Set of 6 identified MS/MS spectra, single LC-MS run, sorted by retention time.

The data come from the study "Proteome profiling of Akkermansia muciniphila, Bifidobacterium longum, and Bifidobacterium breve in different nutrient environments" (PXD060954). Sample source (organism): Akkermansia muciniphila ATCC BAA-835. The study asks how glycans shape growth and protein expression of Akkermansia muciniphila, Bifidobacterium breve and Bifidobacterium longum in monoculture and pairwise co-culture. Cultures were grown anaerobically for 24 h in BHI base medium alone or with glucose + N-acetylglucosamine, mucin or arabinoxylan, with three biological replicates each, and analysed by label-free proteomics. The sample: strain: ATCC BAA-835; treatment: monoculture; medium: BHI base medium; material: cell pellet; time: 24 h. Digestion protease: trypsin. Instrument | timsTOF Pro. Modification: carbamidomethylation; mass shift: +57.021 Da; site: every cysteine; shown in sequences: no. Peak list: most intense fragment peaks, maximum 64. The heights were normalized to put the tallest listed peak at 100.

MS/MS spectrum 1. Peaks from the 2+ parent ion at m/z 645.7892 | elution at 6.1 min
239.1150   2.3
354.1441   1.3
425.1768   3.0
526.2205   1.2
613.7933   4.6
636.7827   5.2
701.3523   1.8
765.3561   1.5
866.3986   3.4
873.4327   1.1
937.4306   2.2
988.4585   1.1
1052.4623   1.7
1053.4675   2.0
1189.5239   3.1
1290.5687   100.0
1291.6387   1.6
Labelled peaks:
mz,ion
239.1150,b2
354.1441,b3
425.1768,b4
526.2205,b5
613.7933,prec-CH4SO(2+)
636.7827,prec-H2O(2+)
701.3523,y7-CH4SO
765.3561,y7
866.3986,y8
937.4306,y9
1052.4623,y10
1053.4675,y10 iso1
1189.5239,y11
1290.5687,prec
Putative IDs:
1. THDATAM[Oxidation]TAAER, 0.90
PTMs: oxidation on M7
Bond coverage: 5 of 11
From protein: Type II and III secretion system protein (Amuc_1638, B2UM14)
Measured neutral mass: 1289.564 Da
Order not shown by the fragments: A6-R12

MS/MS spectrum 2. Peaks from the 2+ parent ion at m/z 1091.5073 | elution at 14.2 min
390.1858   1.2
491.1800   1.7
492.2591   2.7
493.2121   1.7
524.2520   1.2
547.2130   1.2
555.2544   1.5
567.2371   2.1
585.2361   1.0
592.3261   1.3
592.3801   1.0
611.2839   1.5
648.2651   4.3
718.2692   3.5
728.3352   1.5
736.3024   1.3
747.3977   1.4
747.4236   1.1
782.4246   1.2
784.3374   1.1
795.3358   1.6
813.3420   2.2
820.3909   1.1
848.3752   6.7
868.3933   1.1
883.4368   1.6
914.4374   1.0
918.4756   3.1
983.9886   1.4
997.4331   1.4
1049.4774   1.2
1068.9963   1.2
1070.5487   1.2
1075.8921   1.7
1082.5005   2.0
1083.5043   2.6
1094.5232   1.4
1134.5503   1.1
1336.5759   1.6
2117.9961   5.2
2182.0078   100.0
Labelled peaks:
mz,ion
492.2591,y4
547.2130,b5
648.2651,b6
718.2692,b7-NH3
747.4236,y7
848.3752,b8
918.4756,y9
1070.5487,y11-CH4SO
1082.5005,prec-H2O(2+)
1134.5503,y11
2182.0078,prec
Putative IDs:
1. GM[Oxidation]VNETSIAETDNGGVVM[Oxidation]VAR, 0.90
PTMs: oxidation on M2 and oxidation on M18
Bond coverage: 7 of 20
From protein: exo-alpha-sialidase (Amuc_0625, B2UPI5)
Measured neutral mass: 2181.000 Da
Order not shown by the fragments: G1-E5, S7-I8, A9-E10, T11-D12, N13-G14, G15-V17, M18-R21

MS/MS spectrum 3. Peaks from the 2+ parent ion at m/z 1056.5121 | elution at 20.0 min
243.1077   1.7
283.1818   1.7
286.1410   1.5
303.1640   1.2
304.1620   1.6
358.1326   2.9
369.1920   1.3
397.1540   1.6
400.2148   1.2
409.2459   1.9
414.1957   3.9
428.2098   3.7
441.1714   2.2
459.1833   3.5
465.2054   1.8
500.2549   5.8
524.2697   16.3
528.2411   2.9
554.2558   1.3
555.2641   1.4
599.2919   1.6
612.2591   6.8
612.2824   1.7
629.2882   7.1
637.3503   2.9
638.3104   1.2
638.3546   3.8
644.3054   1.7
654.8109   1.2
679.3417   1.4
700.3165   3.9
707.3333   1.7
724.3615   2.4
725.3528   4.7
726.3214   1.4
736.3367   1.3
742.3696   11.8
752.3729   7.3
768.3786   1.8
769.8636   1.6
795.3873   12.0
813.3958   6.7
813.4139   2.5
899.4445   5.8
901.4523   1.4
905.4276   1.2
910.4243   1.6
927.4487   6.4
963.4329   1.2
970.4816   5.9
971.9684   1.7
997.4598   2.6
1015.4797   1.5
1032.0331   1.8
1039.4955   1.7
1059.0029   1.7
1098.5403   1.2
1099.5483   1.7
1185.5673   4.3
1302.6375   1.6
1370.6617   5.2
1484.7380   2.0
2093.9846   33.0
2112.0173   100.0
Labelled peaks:
mz,ion
286.1410,b3
358.1326,internal-DQN
400.2148,internal-NTLA
409.2459,y3
414.1957,b4
459.1833,internal-DQNT
524.2697,y4
528.2411,b5
612.2591,b6-NH3
629.2882,b6
637.3503,y5
724.3615,b7-H2O
725.3528,b7-NH3
742.3696,b7
752.3729,y6
795.3873,b8-H2O
813.4139,b8
899.4445,y7
905.4276,y17-NH3(2+)
910.4243,b9-NH3
927.4487,b9
970.4816,y8
997.4598,b10-NH3
1098.5403,y10
1185.5673,y11
1370.6617,y13
2112.0173,prec
Putative IDs:
1. GIDQNTLANSGAAFDIDYVK, 0.99
PTMs: none
Bond coverage: 14 of 19
From protein: Glycoside hydrolase family 16 (Amuc_2108, B2UPN9)
Measured neutral mass: 2111.010 Da
Order not shown by the fragments: G1-D3, G11-A12, Y18-K20

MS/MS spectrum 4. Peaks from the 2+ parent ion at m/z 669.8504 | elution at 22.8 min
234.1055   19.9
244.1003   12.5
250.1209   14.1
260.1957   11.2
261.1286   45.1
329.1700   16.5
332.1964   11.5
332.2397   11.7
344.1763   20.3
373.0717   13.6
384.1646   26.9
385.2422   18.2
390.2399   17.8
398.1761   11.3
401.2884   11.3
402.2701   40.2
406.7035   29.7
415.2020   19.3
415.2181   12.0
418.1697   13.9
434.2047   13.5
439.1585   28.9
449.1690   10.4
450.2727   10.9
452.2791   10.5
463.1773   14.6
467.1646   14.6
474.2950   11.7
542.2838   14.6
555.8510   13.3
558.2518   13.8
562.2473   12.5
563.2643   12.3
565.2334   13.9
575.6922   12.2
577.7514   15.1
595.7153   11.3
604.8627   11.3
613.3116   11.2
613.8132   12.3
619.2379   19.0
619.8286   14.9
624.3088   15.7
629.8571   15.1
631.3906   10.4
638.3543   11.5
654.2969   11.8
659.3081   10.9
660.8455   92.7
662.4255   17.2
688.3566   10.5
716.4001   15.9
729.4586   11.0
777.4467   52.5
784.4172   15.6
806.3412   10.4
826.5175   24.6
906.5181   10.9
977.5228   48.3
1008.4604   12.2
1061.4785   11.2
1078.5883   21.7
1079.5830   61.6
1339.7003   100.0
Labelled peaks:
mz,ion
260.1957,y2
261.1286,b2
332.1964,internal-FLA
385.2422,y4-NH3
402.2701,y4
415.2020,b4-H2O
449.1690,internal-M[Oxidation]TAE
463.1773,internal-AEDF
562.2473,b5
613.3116,y11(2+)
613.8132,y11(2+) iso1
660.8455,prec-H2O(2+)
662.4255,y6
777.4467,y7
806.3412,b7-H2O
977.5228,y9
1008.4604,b9
1061.4785,b10-H2O
1078.5883,y10
Putative IDs:
1. LM[Oxidation]TAEDFLAALK, 0.99
PTMs: oxidation on M2
Bond coverage: 8 of 11
From protein: DNA-directed RNA polymerase subunit beta (rpoB, B2UQY2)
Measured neutral mass: 1337.686 Da
Order not shown by the fragments: A4-E5, F7-L8, L11-K12

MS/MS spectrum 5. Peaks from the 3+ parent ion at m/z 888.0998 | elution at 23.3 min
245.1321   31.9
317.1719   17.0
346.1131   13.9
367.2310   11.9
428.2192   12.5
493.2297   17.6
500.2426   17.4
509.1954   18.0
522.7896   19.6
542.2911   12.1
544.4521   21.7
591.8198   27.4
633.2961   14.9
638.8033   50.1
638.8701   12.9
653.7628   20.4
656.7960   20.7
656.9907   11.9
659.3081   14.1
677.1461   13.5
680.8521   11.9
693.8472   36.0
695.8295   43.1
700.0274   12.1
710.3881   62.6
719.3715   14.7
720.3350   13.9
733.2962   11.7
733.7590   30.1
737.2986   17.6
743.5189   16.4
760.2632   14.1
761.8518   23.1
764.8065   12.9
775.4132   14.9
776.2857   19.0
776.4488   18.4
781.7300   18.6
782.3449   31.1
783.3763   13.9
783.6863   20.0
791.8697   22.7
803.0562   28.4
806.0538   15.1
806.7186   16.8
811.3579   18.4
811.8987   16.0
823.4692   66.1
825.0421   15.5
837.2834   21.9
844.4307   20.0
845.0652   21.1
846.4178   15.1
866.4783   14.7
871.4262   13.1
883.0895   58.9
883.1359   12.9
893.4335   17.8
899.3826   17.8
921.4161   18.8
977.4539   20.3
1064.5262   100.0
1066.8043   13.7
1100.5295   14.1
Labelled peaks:
mz,ion
245.1321,b2
638.8033,y11(2+)
695.8295,y12(2+)
710.3881,b7
806.7186,y22(3+)
811.3579,y14(2+)
823.4692,b8
1064.5262,y9
Putative IDs:
1. LMAPSPIIFACANPDPEITYQDAK, 0.90
PTMs: only the fixed ones
Bond coverage: 7 of 23
From protein: Malate dehydrogenase (Oxaloacetate-decarboxylating) (NADP(+)) (Amuc_2106, B2UPN7)
Measured neutral mass: 2661.278 Da
Order not shown by the fragments: L1-M2, A3-I7, F9-A10, C11-A12, P14-D15, P16-K24

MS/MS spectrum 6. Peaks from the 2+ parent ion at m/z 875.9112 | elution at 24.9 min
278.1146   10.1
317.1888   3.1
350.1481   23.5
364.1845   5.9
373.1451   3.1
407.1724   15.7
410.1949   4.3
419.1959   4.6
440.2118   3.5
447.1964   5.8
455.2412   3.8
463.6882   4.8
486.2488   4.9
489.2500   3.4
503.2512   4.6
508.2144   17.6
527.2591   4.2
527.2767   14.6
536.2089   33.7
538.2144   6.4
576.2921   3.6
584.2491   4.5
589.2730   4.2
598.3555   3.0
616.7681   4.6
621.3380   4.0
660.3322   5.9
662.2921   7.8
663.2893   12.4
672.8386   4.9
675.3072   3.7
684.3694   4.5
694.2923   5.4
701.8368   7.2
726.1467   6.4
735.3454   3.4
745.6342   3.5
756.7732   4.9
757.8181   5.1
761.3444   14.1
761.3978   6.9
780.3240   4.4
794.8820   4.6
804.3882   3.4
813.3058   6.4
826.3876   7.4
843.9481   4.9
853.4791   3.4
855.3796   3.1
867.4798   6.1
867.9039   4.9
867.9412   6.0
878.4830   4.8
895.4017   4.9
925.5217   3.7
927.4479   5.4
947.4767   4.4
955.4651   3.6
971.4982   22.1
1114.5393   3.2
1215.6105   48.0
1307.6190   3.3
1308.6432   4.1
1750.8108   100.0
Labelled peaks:
mz,ion
350.1481,b2
407.1724,b3
486.2488,y8(2+)
508.2144,a4
536.2089,b4
662.2921,y5
672.8386,y11(2+)
761.3444,y6
780.3240,b6
971.4982,y8
1215.6105,y10
1750.8108,prec
Putative IDs:
1. YWGEPFPIVWEDGR, 0.90
PTMs: none
Bond coverage: 6 of 13
From protein: Leucine--tRNA ligase (leuS, B2UM29)
Measured neutral mass: 1749.808 Da
Order not shown by the fragments: Y1-W2, P5-F6, P7-I8, W10-R14